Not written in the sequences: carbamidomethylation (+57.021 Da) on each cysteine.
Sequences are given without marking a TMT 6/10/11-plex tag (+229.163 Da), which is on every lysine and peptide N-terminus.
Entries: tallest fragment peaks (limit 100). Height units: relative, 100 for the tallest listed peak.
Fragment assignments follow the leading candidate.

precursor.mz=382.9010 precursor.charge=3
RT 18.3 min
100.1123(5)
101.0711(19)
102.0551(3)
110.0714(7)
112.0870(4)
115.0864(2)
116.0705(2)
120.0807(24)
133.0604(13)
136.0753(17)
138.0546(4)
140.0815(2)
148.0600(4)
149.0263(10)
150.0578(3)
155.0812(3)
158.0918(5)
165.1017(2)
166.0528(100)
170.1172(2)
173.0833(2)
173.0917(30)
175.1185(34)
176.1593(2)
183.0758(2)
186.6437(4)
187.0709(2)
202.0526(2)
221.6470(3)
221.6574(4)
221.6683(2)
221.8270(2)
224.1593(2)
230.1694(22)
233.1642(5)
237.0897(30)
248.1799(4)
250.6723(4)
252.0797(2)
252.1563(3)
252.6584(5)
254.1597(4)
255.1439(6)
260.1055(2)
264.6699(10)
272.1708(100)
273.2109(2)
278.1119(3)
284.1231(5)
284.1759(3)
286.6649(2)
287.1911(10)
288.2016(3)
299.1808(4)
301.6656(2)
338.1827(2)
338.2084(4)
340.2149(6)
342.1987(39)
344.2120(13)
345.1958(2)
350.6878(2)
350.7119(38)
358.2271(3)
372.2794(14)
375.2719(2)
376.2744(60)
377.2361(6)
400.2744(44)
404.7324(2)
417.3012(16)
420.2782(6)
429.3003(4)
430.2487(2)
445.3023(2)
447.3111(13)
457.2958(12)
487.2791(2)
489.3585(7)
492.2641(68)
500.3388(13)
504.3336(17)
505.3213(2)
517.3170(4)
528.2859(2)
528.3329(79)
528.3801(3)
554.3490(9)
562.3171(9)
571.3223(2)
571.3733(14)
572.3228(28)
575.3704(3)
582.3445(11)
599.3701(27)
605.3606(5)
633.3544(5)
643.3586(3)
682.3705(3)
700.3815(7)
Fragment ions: 376.2744 (y1) | 447.3111 (y2) | 224.1593 (y2++) | 504.3336 (y3) | 575.3704 (y4) | 344.2120 (b1) | 457.2958 (b2) | 572.3228 (b3) | 643.3586 (b4) | 700.3815 (b5) | 682.3705 (b5-H2O) | 429.3003 (a2) | 230.1694 (whole tag)
Peptide: NLDAGAK
Est. probability: 0.90
Other possibilities: nothing close
Modifications: only the fixed ones
Molecular formula: C44[13C]8H89N11[15N]2O15
Theoretical neutral mass: 1145.6810 Da
Precursor error: +0.1 ppm
Explained intensity: 16%
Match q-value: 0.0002
Source protein: Pyruvate:ferredoxin oxidoreductase (nifJ, A0ABX6NC80)
Protein positions: 380-386
Protein's organism: Oceanidesulfovibrio marinus
Order not shown by the fragments: none

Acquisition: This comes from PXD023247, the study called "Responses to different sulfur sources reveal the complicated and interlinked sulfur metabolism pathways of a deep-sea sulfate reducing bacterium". The analysed material came from Oceanidesulfovibrio marinus. Recorded for this sample: run type: fraction series; strain: CS1; material: cells. For digestion, trypsin was used. Data were collected with HCD fragmentation on Q Exactive Plus.